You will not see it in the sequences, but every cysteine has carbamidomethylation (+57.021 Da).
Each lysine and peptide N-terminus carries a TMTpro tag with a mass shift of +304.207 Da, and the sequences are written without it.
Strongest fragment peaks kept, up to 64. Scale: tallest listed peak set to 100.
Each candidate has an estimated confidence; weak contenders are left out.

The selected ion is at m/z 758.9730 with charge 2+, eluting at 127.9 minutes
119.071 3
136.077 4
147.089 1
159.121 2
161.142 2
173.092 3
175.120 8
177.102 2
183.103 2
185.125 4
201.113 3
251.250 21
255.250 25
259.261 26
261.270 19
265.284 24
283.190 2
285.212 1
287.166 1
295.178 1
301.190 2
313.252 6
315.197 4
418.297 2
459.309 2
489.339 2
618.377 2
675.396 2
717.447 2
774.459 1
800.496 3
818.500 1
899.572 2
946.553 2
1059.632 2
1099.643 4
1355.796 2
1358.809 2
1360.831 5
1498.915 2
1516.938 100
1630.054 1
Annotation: 175.120 = y1 +R, 800.496 = y7, 899.572 = y8 +V, 1099.643 = y10 +AE, 418.297 = b1 +L, 489.339 = b2 +A, 618.377 = b3 +E, 717.447 = b4 +V, 818.500 = b5 +T, 946.553 = b6 +Q, 1059.632 = b7 +I, 1516.938 = p
Possible sequences:
1) LAEVTQIAIVR (90%)
Calculated monoisotopic mass: 1515.9309 Da
Share of listed intensity explained: 43%
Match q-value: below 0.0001
Precursor neutral mass: 1515.931 Da
Order not shown by the fragments: A8-V10

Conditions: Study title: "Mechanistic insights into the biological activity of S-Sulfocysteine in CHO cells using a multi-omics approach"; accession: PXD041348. Sample: Cricetulus griseus. Conditions of this sample: run type: fraction series; strain: CHO-K1 GS; material: cells; extract: tryptic peptides, high pH reversed-phase fraction; fraction: fraction 3. Proteins were digested with trypsin. Analysis was carried out on timsTOF Pro.